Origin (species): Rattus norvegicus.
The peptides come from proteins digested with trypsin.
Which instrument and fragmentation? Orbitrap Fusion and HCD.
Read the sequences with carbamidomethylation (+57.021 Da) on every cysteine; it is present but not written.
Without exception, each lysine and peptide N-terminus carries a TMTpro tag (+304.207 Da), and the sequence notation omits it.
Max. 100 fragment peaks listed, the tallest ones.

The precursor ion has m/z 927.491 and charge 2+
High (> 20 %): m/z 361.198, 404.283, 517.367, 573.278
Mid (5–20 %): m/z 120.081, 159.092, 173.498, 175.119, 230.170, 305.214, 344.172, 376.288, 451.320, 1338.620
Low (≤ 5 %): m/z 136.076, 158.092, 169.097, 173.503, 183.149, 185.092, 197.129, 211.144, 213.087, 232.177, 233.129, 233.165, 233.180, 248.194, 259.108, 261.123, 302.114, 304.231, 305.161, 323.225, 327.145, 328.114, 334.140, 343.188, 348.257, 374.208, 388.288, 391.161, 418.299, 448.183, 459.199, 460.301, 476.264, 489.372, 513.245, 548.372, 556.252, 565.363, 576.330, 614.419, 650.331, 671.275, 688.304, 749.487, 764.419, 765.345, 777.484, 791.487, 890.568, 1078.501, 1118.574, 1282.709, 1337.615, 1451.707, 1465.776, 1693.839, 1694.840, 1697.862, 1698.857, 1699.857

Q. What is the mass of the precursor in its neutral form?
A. That works out to 1852.967 Da: (m/z − 1.00728) × 2.

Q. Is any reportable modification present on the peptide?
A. No.

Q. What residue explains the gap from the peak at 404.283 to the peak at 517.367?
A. The distance between the peaks is 113.084, which fits the residue mass of leucine or isoleucine (L/I), 113.084.

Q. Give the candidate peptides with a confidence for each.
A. VLPYIFEDPDWR
Assignment confidence: very strong, 99%

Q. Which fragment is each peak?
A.
- y2, 361.198
- y4, 573.278
- b1, 404.283
- b2, 517.367
- a1, 376.288
- y1, 175.119
- whole tag, 305.214
- W immonium, 159.092
- y2-NH3, 344.172
- F immonium, 120.081
- b4, 777.484
- int PY, 261.123
- int LPY, 374.208
- y4-NH3, 556.252
- int DP, 213.087
- Y immonium, 136.076
- b5, 890.568
- a2, 489.372
- y1-NH3, 158.092
- int PY-CO, 233.129
- a4, 749.487
- int PYIFED, 765.345
- int LP, 211.144
- y5, 688.304
- int LP-CO, 183.149
- int DP-CO, 185.092
- y3-NH3, 459.199
- y10, 1337.615
- int DPD, 328.114
- y2-H2O, 343.188
- int DW, 302.114
- b3, 614.419
- y5-NH3, 671.275

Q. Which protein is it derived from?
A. HID1 domain containing (Hid1, D4A0C3), residues 104 to 115 (not unique: other genes encoding it, 1).

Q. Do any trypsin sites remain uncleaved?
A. There are none.